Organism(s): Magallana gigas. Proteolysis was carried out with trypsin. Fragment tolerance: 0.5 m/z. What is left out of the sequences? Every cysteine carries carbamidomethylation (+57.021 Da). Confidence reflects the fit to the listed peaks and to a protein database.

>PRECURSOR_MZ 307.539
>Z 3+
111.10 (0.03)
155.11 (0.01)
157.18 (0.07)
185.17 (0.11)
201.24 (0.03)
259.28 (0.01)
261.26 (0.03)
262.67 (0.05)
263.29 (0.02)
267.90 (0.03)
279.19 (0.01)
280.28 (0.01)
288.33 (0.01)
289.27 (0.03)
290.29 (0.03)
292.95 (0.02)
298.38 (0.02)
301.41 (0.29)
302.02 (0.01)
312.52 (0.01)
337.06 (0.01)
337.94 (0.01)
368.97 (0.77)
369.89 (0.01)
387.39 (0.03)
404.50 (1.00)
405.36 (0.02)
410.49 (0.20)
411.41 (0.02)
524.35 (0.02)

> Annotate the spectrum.
| m/z | ion |
|---|---|
| 387.39 | y3 +VLR |
| 262.67 | y4^2 +H |
| 368.97 | y6^2 +LV |
| 404.50 | y7^2 +A |
| 185.17 | b2 +IA |
| 267.90 | b5^2 +LVH |

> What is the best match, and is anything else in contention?
IALVHVLR, 99%

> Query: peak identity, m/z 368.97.
m/z 368.97 is identified as y6^2, representing the last 6 residues (LVHVLR), charge 2+.

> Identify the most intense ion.
The signal at m/z 404.50 corresponds to y7^2, namely the last 7 residues (ALVHVLR), charge 2+.